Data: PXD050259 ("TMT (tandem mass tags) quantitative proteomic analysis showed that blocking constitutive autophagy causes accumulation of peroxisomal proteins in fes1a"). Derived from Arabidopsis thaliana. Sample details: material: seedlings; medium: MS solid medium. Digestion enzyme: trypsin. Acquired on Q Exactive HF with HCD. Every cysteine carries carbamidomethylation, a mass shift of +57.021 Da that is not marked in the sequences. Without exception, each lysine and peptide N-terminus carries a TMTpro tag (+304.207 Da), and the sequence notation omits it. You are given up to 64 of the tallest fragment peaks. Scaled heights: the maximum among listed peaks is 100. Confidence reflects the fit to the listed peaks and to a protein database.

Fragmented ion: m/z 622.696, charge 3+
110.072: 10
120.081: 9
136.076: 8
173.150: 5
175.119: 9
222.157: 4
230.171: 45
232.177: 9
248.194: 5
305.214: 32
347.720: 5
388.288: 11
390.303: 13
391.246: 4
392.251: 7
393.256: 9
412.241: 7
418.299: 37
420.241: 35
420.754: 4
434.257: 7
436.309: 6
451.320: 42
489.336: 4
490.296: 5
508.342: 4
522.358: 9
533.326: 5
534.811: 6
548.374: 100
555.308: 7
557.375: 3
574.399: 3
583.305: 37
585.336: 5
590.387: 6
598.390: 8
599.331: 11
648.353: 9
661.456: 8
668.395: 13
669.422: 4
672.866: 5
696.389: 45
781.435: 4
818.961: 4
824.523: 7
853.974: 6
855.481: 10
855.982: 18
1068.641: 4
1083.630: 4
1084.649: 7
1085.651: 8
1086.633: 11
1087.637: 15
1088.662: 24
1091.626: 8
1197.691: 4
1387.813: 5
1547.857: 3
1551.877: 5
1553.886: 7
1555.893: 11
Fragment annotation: 451.320 [y1] | 522.358 [y2] | 669.422 [y3] | 418.299 [b1] | 574.399 [b2] | 420.754 [b4(2+)] | 534.811 [b6(2+)] | 599.331 [b7(2+)] | 672.866 [b8(2+)] | 781.435 [y4-NH3] | 557.375 [b2-NH3] | 347.720 [b3-NH3(2+)] | 412.241 [b4-NH3(2+)] | 390.303 [a1] | 110.072 [imm H] | 120.081 [imm F] | 305.214 [intact tag]
Likeliest peptide: LRHEVEEFAK
Confidence: firm, 99%
Elemental formula: C72[13C]14H138N18[15N]4O23
Theoretical neutral mass: 1865.0656 Da
Intensity explained: 26%
Bonds covered: 7 of 9
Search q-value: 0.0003
Residues whose order the peaks leave open: H3-E4, V5-E6